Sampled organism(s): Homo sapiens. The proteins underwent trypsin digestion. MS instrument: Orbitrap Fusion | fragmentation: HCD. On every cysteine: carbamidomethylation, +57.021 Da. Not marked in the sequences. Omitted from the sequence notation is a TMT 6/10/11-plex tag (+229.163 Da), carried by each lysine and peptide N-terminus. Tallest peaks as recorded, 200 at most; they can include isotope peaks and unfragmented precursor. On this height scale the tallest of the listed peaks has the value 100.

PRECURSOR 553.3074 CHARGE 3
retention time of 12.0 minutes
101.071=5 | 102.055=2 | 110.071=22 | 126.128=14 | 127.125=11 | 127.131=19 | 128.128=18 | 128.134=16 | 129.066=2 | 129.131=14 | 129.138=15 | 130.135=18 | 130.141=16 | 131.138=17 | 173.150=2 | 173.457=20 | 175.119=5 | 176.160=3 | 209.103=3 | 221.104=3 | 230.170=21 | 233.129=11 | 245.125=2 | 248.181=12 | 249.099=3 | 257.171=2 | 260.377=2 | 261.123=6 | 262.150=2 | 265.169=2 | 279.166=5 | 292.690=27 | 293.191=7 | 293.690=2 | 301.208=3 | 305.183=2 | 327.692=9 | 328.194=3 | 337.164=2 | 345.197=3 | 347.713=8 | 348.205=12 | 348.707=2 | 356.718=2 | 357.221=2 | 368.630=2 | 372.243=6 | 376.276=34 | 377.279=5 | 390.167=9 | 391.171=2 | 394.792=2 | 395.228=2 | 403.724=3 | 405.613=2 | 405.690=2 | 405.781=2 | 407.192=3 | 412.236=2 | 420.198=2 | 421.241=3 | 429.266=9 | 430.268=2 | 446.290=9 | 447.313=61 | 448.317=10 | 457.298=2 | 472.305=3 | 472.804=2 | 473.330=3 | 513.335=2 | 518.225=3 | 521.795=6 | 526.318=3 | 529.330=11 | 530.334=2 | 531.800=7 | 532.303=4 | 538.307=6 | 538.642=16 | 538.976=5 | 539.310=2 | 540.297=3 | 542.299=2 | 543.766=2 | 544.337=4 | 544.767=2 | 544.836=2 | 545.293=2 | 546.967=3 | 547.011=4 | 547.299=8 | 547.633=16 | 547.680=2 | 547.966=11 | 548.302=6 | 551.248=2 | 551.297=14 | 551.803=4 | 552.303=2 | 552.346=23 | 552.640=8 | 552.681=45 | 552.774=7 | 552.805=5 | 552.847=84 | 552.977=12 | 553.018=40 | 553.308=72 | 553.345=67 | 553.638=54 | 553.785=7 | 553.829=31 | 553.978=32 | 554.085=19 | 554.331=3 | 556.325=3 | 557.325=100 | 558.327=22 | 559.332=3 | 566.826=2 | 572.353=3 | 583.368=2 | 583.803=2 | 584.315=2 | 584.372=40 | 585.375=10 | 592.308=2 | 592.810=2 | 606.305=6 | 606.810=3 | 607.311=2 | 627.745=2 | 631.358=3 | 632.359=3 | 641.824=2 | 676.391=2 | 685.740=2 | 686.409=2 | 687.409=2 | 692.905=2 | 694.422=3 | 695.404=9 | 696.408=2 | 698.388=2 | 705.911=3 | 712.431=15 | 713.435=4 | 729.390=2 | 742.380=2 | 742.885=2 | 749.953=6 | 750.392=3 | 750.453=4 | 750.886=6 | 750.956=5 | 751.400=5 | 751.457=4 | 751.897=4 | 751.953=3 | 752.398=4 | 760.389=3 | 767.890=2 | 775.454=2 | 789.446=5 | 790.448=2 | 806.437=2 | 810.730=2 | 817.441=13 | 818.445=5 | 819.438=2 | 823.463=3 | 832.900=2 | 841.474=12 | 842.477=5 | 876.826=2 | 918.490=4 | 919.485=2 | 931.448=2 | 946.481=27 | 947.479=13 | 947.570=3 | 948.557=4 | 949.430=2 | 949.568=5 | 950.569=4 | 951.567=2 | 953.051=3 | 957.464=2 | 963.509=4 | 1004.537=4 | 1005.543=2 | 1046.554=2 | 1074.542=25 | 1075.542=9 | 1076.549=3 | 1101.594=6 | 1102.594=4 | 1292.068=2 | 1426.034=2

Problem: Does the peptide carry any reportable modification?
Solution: No modification to report.

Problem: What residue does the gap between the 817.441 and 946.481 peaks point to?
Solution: The residue mass of glutamate (E) is 129.043, which matches the gap of 129.040.

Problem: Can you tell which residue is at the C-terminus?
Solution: The residue is lysine (K).

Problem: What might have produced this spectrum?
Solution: AAGQPYEQHAK 99%

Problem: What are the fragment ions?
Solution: immonium Q 101.071, immonium E 102.055, immonium H 110.071, tag reporter 126.128, tag reporter 127.125, tag reporter 127.131, tag reporter 128.128, tag reporter 128.134, int. AG 129.066, tag reporter 129.131, tag reporter 129.138, tag reporter 130.135, tag reporter 130.141, tag reporter 131.138, int. HA 209.103, intact tag 230.170, int. PY-CO 233.129, int. PY 261.123, y3++ 292.690, y3++ M+1 293.191, y3++ M+2 293.690, b1+ 301.208, int. QHA 337.164, y4-NH3++ 348.205, y4-NH3++ M+1 348.707, y4++ 356.718, y4++ M+1 357.221, b2+ 372.243, y1+ 376.276, y1+ M+1 377.279, int. PYE 390.167, int. PYE M+1 391.171, y5-H2O++ 412.236, y5++ 421.241, b3+ 429.266, b3+ M+1 430.268, y2+ 447.313, y2+ M+1 448.317, int. QPYE 518.225, a4+ 529.330, a4+ M+1 530.334, b4-NH3+ 540.297, precursor-H2O+++ 547.299, precursor-NH3+++ 547.633, precursor-NH3+++ M+1 547.966, precursor-NH3+++ M+2 548.302, y7++ 551.297, y7++ M+1 551.803, y7++ M+2 552.303, precursor+++ 553.308, precursor+++ M+1 553.638, precursor+++ M+2 553.978, b4+ 557.325, b4+ M+1 558.327, b4+ M+2 559.332, y3+ 584.372, y3+ M+1 585.375, b9++ 606.305, b9++ M+1 606.810, b9++ M+2 607.311, b10++ 641.824, y4-H2O+ 694.422, y4-NH3+ 695.404, y4-NH3+ M+1 696.408, y4+ 712.431, y4+ M+1 713.435, a6+ 789.446, a6+ M+1 790.448, b6+ 817.441, b6+ M+1 818.445, y5-H2O+ 823.463, y5+ 841.474, y5+ M+1 842.477, a7+ 918.490, b7+ 946.481, b7+ M+1 947.479, y6+ 1004.537, y6+ M+1 1005.543, a8+ 1046.554, b8+ 1074.542, b8+ M+1 1075.542, b8+ M+2 1076.549, y7+ 1101.594, y7+ M+1 1102.594

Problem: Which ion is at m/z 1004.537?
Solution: That's y6+ at m/z 1004.537, in other words the last 6 residues (YEQHAK), charge 1+.